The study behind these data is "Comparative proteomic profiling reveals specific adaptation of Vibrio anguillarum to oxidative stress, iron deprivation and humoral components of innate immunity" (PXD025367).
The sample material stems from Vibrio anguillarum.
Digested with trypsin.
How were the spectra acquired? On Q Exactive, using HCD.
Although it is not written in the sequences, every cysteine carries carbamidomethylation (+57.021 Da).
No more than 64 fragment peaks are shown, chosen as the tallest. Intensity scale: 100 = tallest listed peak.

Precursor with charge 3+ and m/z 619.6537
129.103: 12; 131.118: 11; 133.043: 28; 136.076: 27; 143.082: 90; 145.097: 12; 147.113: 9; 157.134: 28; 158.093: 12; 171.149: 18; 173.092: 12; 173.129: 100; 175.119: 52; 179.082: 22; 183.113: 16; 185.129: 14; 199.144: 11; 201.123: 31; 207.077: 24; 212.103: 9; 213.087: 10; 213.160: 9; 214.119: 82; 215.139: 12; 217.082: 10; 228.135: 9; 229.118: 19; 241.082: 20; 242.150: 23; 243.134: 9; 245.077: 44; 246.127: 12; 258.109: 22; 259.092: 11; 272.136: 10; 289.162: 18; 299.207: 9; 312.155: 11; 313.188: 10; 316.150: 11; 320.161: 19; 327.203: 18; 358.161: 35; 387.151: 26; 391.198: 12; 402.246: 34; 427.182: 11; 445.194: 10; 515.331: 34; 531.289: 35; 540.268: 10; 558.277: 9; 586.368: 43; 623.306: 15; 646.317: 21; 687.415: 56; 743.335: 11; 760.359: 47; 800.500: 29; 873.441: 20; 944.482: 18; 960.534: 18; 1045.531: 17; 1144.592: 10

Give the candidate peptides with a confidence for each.
[Carbamyl]-VAIQEEVTALNDELNR
How sure: 0.90

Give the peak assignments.
  143.082 b1
  158.093 y1-NH3
  175.119 y1
  214.119 b2
  272.136 y2-NH3
  289.162 y2
  299.207 a3
  313.188 int AIQ
  327.203 b3
  358.161 int EEV
  387.151 int QEE
  402.246 y3
  531.289 y4
  646.317 y5
  743.335 y6-NH3
  760.359 y6
  873.441 y7
  944.482 y8
  1045.531 y9
  1144.592 y10

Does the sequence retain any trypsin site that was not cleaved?
There are none.